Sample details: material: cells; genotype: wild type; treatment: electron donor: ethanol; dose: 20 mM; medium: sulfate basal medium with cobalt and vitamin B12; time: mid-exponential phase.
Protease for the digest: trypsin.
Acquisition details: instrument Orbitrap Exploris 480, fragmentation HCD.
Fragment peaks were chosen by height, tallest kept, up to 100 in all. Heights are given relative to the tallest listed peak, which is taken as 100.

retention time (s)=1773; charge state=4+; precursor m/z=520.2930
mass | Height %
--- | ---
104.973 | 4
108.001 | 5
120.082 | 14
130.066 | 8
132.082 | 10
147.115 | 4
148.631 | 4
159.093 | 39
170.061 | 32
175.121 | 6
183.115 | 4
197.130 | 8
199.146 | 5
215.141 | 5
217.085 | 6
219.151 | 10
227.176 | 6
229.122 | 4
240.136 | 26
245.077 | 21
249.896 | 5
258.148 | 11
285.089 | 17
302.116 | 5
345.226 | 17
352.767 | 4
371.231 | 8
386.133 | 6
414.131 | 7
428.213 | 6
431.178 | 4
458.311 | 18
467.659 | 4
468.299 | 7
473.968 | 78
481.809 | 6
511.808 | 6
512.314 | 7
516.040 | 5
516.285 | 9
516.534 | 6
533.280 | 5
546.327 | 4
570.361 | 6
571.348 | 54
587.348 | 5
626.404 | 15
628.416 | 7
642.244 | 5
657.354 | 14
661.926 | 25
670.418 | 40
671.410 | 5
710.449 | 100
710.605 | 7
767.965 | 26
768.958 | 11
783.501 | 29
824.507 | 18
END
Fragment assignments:
y_13++: 710.449
y_13+++: 473.968
Imm-W: 159.093
y_14++: 767.965
int EK-H2O: 240.136
y_12++: 661.926
int DE: 245.077
y_15++: 824.507
y_4+: 458.311
y_3+: 345.226
y_11++: 626.404
int EK: 258.148
y_6+: 628.416
y_14+++: 512.314
int DE-CO: 217.085
y_1+: 175.121
int LL: 227.176
b_2+: 302.116
precursor-NH3++++: 516.040
int ID: 229.122
Assignment: WDEIDPAIRPEKGLLGIR
Probability correct: 0.99
Modifications: none
Monoisotopic mass: 2077.1320 Da
Precursor mass error: +5.2 ppm
Order not shown by the fragments: W1-D2, I8-K12, G13-L14, G16-I17